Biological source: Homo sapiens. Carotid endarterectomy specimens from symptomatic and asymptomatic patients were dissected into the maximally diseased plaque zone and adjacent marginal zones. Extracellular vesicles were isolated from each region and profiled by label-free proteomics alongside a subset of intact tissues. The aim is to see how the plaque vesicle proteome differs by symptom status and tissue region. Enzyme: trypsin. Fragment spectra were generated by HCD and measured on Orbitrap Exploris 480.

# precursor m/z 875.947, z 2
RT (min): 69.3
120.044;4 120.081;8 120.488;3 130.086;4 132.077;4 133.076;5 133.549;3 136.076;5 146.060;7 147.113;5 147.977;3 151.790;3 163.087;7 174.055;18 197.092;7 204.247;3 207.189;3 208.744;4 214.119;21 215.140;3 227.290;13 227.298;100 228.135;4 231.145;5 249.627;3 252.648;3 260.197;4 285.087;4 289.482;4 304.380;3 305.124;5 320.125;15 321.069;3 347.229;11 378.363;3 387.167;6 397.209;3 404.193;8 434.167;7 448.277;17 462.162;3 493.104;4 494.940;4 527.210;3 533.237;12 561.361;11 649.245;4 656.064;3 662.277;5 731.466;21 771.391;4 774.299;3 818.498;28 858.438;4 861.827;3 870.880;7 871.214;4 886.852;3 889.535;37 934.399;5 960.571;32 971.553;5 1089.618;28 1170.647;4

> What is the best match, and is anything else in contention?
VNW[Trp->Kynurenin]EEEAASGLLTSLK, probability 90%

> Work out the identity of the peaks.
130.086 -> y1-NH3, 147.113 -> y1, 197.092 -> b2-NH3, 214.119 -> b2, 215.140 -> LT internal, 260.197 -> y2, 305.124 -> NW[Trp->Kynurenin] internal, 320.125 -> W[Trp->Kynurenin]E internal, 347.229 -> y3, 387.167 -> b3-NH3, 404.193 -> b3, 434.167 -> NW[Trp->Kynurenin]E internal, 448.277 -> y4, 533.237 -> b4, 561.361 -> y5, 662.277 -> b5, 731.466 -> y7, 774.299 -> b6-NH3, 818.498 -> y8, 889.535 -> y9, 960.571 -> y10, 1089.618 -> y11